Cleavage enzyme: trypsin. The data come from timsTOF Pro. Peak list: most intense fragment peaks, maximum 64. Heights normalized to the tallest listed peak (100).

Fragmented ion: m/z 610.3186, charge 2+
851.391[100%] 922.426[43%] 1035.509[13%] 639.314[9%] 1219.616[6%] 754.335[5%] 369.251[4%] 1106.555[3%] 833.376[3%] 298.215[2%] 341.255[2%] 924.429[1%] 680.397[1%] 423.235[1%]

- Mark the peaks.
  423.235 [y3 +FTR] | 639.314 [y5 +TD] | 754.335 [y6 +D] | 851.391 [y7 +P] | 922.426 [y8 +A] | 1035.509 [y9 +I] | 1106.555 [y10 +A] | 298.215 [b3 +LAI] | 369.251 [b4 +A] | 833.376 [y7-H2O] | 341.255 [a4]

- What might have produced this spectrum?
    LAIAPDTDFTR (confident, 99%)

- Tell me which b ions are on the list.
  b3 and b4.

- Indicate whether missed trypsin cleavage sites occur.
  Missed sites: 0.